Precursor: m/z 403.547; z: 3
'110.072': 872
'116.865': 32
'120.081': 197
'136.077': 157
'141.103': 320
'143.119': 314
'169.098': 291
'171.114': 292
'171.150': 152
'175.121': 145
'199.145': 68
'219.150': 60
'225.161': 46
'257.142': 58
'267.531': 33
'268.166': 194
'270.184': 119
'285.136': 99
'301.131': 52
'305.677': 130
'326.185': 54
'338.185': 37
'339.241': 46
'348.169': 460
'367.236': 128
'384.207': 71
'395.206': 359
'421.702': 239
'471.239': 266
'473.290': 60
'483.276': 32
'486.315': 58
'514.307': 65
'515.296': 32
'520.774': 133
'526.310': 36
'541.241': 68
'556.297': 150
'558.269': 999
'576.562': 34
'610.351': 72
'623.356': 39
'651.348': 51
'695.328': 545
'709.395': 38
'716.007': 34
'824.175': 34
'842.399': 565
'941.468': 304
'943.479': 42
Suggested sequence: PAVVFHYGYR, 99%
Formula: C59H81N15O13
Intensity explained: 90%
Cleavages seen: 9 of 9
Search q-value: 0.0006
From protein: Thiosulfate reductase / polysulfide reductase chain A (SAMN02745219_00144, A0A1M6AHT1)
Location: 284-293
Measured neutral mass: 1207.619 Da
Order not fixed by the main ion series: none
Ions assigned:
175.121  y1
338.185  y2
395.206  y3
558.269  y4
695.328  y5
348.169  y5^2
842.399  y6
421.702  y6^2
941.468  y7
471.239  y7^2
520.774  y8^2
556.297  y9^2
169.098  b2
268.166  b3
367.236  b4
514.307  b5
326.185  b6^2
541.241  y4-NH3
141.103  a2
339.241  a4
143.119  internal AV-CO
171.114  internal AV
171.150  internal VV-CO
199.145  internal VV
257.142  internal FH-CO
270.184  internal AVV
285.136  internal FH
301.131  internal HY
384.207  internal VFH
483.276  internal VVFH
110.072  imm H
120.081  imm F
136.077  imm Y

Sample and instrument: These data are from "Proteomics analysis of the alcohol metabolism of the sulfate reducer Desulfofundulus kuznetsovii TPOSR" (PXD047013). organism=Desulfofundulus sp. TPOSR. Experimental condition: strain: TPOSR (DSM 110707); genome: GCF_011393055.1; material: cells; treatment: lactate (20 mM) as electron donor; time: mid-exponential phase. The proteins were cleaved with trypsin. The instrument in this experiment was Orbitrap Exploris 480; ions were fragmented by HCD.